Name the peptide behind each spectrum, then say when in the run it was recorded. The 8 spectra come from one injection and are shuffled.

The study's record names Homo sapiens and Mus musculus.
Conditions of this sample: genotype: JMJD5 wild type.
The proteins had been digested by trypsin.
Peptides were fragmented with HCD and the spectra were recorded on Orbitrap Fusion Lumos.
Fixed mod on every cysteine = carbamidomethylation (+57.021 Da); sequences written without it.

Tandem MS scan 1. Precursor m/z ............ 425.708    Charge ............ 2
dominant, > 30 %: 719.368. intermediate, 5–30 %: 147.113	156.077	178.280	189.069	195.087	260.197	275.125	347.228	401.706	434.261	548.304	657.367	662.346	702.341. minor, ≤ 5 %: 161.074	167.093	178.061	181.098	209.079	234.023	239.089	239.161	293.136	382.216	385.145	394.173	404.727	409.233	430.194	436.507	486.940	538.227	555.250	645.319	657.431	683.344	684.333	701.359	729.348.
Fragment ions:
147.113	y_1
260.197	y_2
347.228	y_3
434.261	y_4
548.304	y_5
662.346	y_6
719.368	y_7
189.069	b_2
645.319	y_6-NH3
701.359	y_7-H2O
702.341	y_7-NH3
161.074	a_2
Ranking: {"MGNNSSIK": "confident, 99%"}
tR = 8.2 min

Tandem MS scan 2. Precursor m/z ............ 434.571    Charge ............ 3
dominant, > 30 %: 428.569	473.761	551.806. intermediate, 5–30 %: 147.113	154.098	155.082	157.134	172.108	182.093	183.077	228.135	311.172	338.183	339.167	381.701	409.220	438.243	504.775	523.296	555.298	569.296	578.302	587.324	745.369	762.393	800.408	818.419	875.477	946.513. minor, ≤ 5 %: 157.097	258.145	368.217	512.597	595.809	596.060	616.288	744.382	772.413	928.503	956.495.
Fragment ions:
147.113	y_1
762.393	y_6
381.701	y_6++
875.477	y_7
438.243	y_7++
946.513	y_8
473.761	y_8++
523.296	y_9++
551.806	y_10++
587.324	y_11++
578.302	b_11++
258.145	y_2-H2O
744.382	y_6-H2O
745.369	y_6-NH3
928.503	y_8-H2O
182.093	b_2-H2O
183.077	b_2-NH3
338.183	b_4-H2O
339.167	b_4-NH3
409.220	b_5-H2O
368.217	b_8-H2O++
504.775	b_10-H2O++
569.296	b_11-H2O++
172.108	a_2
428.569	precursor-H2O+++
157.097	int(GV)
228.135	int(AGV)
Ranking: {"QAGVAIGRLCEK": "confident, 99%"}
tR = 26.2 min

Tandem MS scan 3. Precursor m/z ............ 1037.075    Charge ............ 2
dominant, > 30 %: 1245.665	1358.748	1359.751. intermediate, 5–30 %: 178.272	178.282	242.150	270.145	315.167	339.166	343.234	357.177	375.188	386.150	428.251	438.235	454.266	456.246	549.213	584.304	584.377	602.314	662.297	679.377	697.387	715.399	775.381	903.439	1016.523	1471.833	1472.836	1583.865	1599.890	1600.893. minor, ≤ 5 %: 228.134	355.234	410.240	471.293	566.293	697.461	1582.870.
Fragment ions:
343.234	y_3
471.293	y_4
584.377	y_5
697.461	y_6
1245.665	y_10
1358.748	y_11
1471.833	y_12
1599.890	y_13
375.188	b_4
602.314	b_6
715.399	b_7
454.266	y_4-NH3
566.293	y_9-NH3++
1582.870	y_13-NH3
270.145	b_3-H2O
357.177	b_4-H2O
456.246	b_5-H2O
584.304	b_6-H2O
697.387	b_7-H2O
228.134	int(VQ)
242.150	int(QI)
315.167	int(SVQ)
355.234	int(QII)
386.150	int(PCQ)
428.251	int(SVQI)
549.213	int(PCQY)
662.297	int(PCQYL)
775.381	int(PCQYLL)
1359.751	y_11 isotope
1472.836	y_12 isotope
1583.865	y_13-NH3 isotope
1600.893	y_13 isotope
Ranking: {"STVSVQIIPCQYLLQPVK": "confident, 99%"}
tR = 48.6 min

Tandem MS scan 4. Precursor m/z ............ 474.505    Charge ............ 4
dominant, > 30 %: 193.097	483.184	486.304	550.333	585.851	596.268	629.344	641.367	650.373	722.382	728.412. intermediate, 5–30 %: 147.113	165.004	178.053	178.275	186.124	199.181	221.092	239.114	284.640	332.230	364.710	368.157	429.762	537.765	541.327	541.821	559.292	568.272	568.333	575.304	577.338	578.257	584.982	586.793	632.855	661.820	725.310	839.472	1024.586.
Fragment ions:
147.113	y_1
332.230	y_3
429.762	y_7++
486.304	y_8++
550.333	y_9++
585.851	y_10++
650.373	y_11++
239.114	b_2
368.157	b_3
483.184	b_4
596.268	b_5
725.310	b_6
661.820	b_11++
541.327	y_9-H2O++
541.821	y_9-NH3++
577.338	y_10-NH3++
641.367	y_11-H2O++
578.257	b_5-H2O
568.272	a_5
186.124	int(GK)
Ranking: {"THEDIEAQIREIQGKK": "confident, 99%"}
tR = 30.0 min

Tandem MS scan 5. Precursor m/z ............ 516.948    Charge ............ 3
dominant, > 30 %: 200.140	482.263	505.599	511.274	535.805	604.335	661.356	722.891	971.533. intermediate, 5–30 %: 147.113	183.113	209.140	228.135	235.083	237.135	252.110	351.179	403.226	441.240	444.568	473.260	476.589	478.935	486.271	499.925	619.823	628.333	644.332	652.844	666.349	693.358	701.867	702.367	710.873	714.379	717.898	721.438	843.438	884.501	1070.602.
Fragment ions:
147.113	y_1
721.438	y_6
884.501	y_7
971.533	y_8
486.271	y_8++
1070.602	y_9
535.805	y_9++
604.335	y_10++
403.226	y_10+++
661.356	y_11++
441.240	y_11+++
717.898	y_12++
478.935	y_12+++
228.135	b_2
628.333	b_11++
701.867	b_12++
652.844	y_11-NH3++
619.823	b_11-NH3++
693.358	b_12-NH3++
200.140	a_2
511.274	precursor-NH3+++
209.140	int(HV-CO)
237.135	int(HV)
252.110	int(NH)
351.179	int(NHV)
702.367	b_12++ isotope
Ranking: {"NLNHVSYGRLTFK": "confident, 99%"}
tR = 29.5 min

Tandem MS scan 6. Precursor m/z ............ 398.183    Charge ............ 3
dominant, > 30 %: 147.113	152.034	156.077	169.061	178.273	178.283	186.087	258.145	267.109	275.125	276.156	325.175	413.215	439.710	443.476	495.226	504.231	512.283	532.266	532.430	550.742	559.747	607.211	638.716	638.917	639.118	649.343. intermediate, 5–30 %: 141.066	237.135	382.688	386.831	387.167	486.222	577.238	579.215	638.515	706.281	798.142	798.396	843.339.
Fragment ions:
147.113	y_1
276.156	y_2
413.215	y_3
512.283	y_4
649.343	y_5
325.175	y_5++
382.688	y_6++
439.710	y_7++
504.231	y_8++
186.087	b_2
258.145	y_2-H2O
495.226	y_8-H2O++
559.747	y_9-NH3++
169.061	b_2-NH3
237.135	int(HV)
267.109	int(HE)
Ranking: {"GQENDHVHEK": "confident, 99%"}
tR = 4.0 min

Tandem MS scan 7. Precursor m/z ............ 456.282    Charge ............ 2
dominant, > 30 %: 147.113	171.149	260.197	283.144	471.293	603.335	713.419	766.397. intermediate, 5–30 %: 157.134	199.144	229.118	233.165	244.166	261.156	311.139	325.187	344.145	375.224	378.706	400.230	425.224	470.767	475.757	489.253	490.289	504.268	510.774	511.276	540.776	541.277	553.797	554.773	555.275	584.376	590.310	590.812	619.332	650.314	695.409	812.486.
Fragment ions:
147.113	y_1
261.156	y_2
471.293	y_4
584.376	y_5
713.419	y_6
812.486	y_7
199.144	b_2
695.409	y_6-H2O
171.149	a_2
325.187	int(PLN)
Ranking: {"VVELPLNK": "confident, 99%"}
tR = 31.9 min

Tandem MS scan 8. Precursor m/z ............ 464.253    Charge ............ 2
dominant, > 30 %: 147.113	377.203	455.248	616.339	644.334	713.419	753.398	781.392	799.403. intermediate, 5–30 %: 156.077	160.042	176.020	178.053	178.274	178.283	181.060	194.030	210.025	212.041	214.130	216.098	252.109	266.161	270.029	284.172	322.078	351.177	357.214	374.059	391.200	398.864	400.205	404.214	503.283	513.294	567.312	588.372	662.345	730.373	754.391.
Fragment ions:
147.113	y_1
284.172	y_2
214.130	b_2
513.294	b_4
644.334	b_5
781.392	b_6
391.200	b_6++
266.161	y_2-H2O
616.339	a_5
753.398	a_6
455.248	precursor-H2O++
Ranking: {"GRIWMHK": "probable, 90%"}
tR = 17.7 min